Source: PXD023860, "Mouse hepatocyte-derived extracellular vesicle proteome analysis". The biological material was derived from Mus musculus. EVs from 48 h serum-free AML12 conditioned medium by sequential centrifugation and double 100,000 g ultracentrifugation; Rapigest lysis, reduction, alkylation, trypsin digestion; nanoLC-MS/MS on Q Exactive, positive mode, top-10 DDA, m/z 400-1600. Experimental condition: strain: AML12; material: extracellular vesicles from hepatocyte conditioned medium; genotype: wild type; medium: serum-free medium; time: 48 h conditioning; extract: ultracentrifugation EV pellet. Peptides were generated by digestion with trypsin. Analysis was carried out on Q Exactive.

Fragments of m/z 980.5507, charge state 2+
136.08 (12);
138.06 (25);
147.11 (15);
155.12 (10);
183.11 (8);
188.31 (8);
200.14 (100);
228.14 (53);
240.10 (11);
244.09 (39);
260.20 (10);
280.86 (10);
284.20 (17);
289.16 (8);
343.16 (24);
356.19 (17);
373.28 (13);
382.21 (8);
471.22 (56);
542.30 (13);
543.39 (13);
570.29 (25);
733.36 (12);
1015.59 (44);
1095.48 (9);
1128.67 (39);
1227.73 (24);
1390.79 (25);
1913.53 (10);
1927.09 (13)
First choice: [Carbamidomethyl]-GIQDVYVLSEQQGLLLK (70%)
Observed mass: 1959.087 Da
Peak assignments: 200.14 = a2, 471.22 = b4, 228.14 = b2, 1015.59 = y9, 244.09 = internal QD, 1128.67 = y10, 1390.79 = y12, 570.29 = b5, 343.16 = internal QDV, 1227.73 = y11, 356.19 = b3, 284.20 = internal GLL, 147.11 = y1, 373.28 = y3, 543.39 = y5, 542.30 = a5, 733.36 = b6, 136.08 = immonium Y, 260.20 = y2